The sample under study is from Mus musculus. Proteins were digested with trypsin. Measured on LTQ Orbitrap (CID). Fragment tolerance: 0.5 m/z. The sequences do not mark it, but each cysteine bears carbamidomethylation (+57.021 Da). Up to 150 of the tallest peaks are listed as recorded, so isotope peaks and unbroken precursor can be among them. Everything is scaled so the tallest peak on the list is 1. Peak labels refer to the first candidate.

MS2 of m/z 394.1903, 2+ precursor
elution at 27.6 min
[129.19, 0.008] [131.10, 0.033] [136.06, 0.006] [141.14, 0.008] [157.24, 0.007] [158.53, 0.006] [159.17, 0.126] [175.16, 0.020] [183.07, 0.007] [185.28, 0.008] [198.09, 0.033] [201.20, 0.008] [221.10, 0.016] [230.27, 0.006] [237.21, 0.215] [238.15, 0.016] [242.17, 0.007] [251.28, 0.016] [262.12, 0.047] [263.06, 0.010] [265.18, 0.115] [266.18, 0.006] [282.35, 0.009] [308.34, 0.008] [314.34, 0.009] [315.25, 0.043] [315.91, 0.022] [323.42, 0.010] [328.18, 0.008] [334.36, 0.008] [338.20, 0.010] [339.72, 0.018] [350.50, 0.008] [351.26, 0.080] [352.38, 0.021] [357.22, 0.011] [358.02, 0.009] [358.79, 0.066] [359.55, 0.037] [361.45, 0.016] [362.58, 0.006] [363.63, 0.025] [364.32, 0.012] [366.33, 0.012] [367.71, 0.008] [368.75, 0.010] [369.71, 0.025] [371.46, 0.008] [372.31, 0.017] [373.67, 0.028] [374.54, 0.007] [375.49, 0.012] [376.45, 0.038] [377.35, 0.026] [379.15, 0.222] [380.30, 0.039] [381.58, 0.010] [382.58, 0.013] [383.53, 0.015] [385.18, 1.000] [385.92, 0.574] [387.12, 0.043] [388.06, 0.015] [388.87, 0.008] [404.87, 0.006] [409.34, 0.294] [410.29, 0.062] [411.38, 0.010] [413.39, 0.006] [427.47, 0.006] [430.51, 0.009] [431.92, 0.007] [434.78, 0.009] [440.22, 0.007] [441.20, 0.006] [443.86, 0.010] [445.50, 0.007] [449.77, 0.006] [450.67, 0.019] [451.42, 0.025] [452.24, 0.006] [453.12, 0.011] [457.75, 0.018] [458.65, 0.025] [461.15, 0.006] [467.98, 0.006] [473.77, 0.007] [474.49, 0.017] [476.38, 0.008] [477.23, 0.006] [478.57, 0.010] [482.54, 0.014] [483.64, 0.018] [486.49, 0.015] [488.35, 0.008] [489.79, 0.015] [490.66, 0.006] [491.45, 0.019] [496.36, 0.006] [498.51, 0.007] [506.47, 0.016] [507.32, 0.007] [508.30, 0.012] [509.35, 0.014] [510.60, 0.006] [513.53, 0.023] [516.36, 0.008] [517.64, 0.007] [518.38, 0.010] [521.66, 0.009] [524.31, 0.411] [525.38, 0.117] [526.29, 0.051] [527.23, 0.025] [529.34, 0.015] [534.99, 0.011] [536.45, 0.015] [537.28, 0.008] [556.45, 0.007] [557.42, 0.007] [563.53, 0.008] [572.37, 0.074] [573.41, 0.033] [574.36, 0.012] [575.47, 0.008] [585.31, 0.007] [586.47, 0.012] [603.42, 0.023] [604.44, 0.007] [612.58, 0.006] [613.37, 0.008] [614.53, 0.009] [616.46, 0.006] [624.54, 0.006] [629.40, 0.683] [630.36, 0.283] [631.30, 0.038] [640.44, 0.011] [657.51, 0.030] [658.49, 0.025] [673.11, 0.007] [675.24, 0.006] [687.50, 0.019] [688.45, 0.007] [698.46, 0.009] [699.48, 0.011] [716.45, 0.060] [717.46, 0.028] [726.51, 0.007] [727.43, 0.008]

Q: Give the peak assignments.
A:
| m/z | ion |
|---|---|
| 175.16 | y(1) |
| 262.12 | y(2) |
| 409.34 | y(3) |
| 572.37 | y(4) |
| 629.40 | y(5) |
| 315.25 | y(5) 2+ |
| 716.45 | y(6) |
| 358.79 | y(6) 2+ |
| 159.17 | b(2) |
| 379.15 | b(4) |
| 526.29 | b(5) |
| 198.09 | b(3)-H2O |
| 131.10 | a(2) |
| 351.26 | a(4) |
| 385.18 | p-H2O 2+ |
| 380.30 | b(4) isotope |
| 410.29 | y(3) isotope |
| 573.41 | y(4) isotope |
| 630.36 | y(5) isotope |
| 717.46 | y(6) isotope |

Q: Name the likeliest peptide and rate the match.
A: ASGYFSR (high)

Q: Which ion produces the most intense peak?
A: That's p-H2O 2+ at m/z 385.18, in other words the whole peptide after loss of water.

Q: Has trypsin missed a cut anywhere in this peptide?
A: Count: 0.

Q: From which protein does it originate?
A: Serine hydrolase RBBP9 (Rbbp9, O88851), residues 110 to 116.